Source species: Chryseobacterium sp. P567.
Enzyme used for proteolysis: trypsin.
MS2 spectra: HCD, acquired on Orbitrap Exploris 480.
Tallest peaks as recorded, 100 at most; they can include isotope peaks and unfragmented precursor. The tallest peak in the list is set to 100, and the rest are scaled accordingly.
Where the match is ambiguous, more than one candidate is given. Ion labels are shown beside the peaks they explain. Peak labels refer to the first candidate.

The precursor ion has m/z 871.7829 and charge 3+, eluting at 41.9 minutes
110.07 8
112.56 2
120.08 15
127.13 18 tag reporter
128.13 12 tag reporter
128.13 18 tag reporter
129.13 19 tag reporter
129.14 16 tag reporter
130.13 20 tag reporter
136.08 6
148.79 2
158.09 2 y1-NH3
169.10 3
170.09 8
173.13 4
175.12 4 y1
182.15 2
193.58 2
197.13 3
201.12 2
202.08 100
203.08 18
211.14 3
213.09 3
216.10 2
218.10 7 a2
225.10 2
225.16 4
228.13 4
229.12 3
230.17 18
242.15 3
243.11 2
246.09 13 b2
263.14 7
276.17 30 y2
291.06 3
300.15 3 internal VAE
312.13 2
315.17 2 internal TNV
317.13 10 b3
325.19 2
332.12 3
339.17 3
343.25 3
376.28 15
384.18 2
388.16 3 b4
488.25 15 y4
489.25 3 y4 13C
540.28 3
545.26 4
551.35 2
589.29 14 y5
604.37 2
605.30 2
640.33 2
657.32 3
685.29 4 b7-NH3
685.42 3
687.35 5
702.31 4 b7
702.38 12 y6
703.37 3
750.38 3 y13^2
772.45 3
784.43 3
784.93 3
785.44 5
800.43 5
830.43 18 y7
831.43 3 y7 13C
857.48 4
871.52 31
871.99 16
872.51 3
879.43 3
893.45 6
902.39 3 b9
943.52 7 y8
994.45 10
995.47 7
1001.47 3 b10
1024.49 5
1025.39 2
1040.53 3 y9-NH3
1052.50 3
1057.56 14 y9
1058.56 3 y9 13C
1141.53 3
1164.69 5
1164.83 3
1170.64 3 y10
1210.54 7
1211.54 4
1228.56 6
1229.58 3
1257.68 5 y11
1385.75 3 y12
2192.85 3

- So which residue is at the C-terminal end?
  That is arginine (R).

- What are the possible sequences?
  NMAATNVAEVLNQSLNIQITPDTR
Estimated confidence: confident, 99%

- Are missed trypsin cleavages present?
  No site was missed.

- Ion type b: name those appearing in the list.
  b2, b3, b4, b7, b9 and b10.